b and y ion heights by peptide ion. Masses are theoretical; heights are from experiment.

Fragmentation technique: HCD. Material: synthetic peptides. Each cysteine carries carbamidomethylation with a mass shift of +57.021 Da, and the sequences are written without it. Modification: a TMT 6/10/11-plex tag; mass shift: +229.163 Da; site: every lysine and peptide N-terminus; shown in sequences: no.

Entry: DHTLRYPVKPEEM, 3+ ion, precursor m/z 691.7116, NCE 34
(150.058, 9) y1
(241.632, 6) b2 2+
(279.101, 8) y2
(292.156, 16) b3 2+
(345.197, 100) b1
(426.748, 48) b5 2+
(482.256, 27) b2
(505.196, 33) y4
(508.280, 8) b6 2+
(529.791, 4) y7 2+
(583.304, 16) b3
(606.340, 10) b8 2+
(696.388, 15) b4
(796.439, 8) y11 2+
(852.489, 6) b5
(862.454, 22) y5
(864.969, 51) y12 2+
(1058.575, 24) y7
(1211.673, 5) b8
(1221.639, 10) y8

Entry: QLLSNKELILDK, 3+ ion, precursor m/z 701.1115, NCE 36
(358.229, 41) b1
(359.239, 5) y4 2+
(376.276, 100) y1
(471.313, 28) b2
(491.303, 25) y2
(571.869, 13) b6 2+
(584.397, 21) b3
(604.387, 41) y3
(636.390, 53) b7 2+
(658.931, 8) y7 2+
(671.429, 12) b4
(692.932, 56) b8 2+
(715.953, 9) y8 2+
(717.471, 25) y4
(749.474, 42) b9 2+
(759.469, 28) y9 2+
(785.472, 8) b5
(806.016, 19) b10 2+
(816.011, 28) y10 2+
(830.555, 22) y5
(863.529, 54) b11 2+
(872.553, 44) y11 2+
(959.597, 11) y6
(1271.772, 3) b7
(1384.856, 3) b8
(1517.930, 3) y9

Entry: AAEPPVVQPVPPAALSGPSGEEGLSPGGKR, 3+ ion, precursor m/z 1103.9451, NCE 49
(175.119, 4) y1
(301.207, 32) b1
(372.244, 35) b2
(472.298, 1) y7 2+
(501.287, 100) b3
(589.398, 1) y3
(598.340, 41) b4
(695.393, 4) b5
(743.473, 5) y5
(794.461, 22) b6
(830.505, 2) y6
(893.529, 6) b7
(1000.610, 3) y8
(1021.588, 2) b8
(1129.653, 1) y9

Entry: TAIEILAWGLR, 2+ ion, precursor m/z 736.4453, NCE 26
(175.119, 43) y1
(288.203, 7) y2
(331.218, 34) b1
(402.255, 19) b2
(515.339, 25) b3
(531.304, 10) y4
(602.341, 22) y5
(644.382, 30) b4
(715.425, 100) y6
(757.466, 16) b5
(828.509, 32) y7
(870.550, 28) b6
(941.587, 45) b7
(957.552, 33) y8
(1070.636, 16) y9
(1127.666, 11) b8
(1141.673, 36) y10
(1184.688, 20) b9
(1297.772, 18) b10

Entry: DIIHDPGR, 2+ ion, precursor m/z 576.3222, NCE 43
(175.119, 30) y1
(232.140, 1) y2
(329.193, 100) y3
(345.197, 32) b1
(354.716, 1) b4 2+
(412.229, 2) b5 2+
(458.281, 29) b2
(571.365, 20) b3
(708.424, 4) b4
(807.447, 2) y7
(823.451, 15) b5